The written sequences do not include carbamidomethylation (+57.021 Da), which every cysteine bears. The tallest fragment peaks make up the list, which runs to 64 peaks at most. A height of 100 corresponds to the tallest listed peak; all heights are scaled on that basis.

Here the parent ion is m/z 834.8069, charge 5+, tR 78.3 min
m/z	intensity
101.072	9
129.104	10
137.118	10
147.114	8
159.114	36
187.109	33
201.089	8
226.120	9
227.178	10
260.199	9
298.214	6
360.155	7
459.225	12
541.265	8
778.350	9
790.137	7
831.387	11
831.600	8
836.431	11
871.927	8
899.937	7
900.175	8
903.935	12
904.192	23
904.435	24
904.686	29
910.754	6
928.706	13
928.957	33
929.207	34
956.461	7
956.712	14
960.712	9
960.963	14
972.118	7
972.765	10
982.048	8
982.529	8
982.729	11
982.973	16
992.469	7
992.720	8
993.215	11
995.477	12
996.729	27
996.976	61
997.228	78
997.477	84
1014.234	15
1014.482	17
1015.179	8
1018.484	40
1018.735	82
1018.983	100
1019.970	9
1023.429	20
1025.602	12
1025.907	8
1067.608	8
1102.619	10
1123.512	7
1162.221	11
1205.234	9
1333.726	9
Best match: VSGSQVEVNDIKNAFERGEDPLAGDQNDHDMDSIAGVLK
Probability: 0.60
Peaks accounted for: {"101.07": "immonium Q", "129.10": "y1-18", "147.11": "y1", "159.11": "a2", "187.11": "b2", "226.12": "b3-18", "260.20": "y2", "360.16": "SGSQ internal", "459.23": "b5", "541.27": "b6-17", "928.96": "b17-17(2+)", "972.12": "y27(3+)", "997.48": "b10-18", "1123.51": "b31(3+)"}

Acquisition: Biological source: Homo sapiens. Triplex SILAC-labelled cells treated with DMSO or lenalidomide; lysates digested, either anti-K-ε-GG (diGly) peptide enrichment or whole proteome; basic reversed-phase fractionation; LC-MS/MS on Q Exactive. Proteolysis was carried out with trypsin. Fragmentation: HCD.